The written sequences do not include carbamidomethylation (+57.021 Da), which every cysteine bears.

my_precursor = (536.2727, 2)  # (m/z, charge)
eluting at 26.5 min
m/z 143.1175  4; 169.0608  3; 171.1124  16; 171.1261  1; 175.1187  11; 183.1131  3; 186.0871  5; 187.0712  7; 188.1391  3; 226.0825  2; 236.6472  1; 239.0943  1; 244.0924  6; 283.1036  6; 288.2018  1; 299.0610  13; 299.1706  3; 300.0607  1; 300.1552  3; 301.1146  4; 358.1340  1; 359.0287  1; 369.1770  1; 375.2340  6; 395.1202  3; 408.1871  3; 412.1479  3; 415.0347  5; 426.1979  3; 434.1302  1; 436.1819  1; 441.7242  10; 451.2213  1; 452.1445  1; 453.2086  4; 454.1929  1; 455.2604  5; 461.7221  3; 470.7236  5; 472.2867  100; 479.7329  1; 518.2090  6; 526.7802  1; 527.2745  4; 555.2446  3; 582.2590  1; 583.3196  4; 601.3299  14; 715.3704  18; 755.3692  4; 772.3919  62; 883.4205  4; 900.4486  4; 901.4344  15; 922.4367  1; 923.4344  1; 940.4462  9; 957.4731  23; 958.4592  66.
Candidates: {"IGQ[+0.9840]GNEPSIR": 0.99}
Mods: deamidation on Q3 | Chemical formula: C44H74N14O17 | Explained intensity: 76% | Bond coverage: 9 of 9 | From protein: Alpha/beta-tubulin-N-acetyltransferase 9 (NAT9, Q9BTE0) | Species: Homo sapiens | Neutral mass: 1070.531 Da | Order not shown by the fragments: none
Marked peaks: {"472.2867": "y4", "958.4592": "y9", "772.3919": "y7", "715.3704": "y6", "171.1124": "b2", "901.4344": "y8", "601.3299": "y5", "175.1187": "y1", "940.4462": "y9-H2O", "187.0712": "internal GQ[+0.9840]", "375.2340": "y3", "244.0924": "internal NE", "470.7236": "y9-H2O++", "455.2604": "y4-NH3", "583.3196": "y5-H2O", "453.2086": "b5-H2O", "883.4205": "y8-H2O", "755.3692": "y7-NH3", "301.1146": "internal Q[+0.9840]GN", "143.1175": "a2", "300.1552": "b3", "226.0825": "internal NE-H2O", "288.2018": "y2", "479.7329": "y9++", "451.2213": "y8++", "358.1340": "internal GQ[+0.9840]GN", "454.1929": "b5-NH3"}

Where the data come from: Derived from Homo sapiens. enzyme=trypsin. Which fragmentation method? HCD.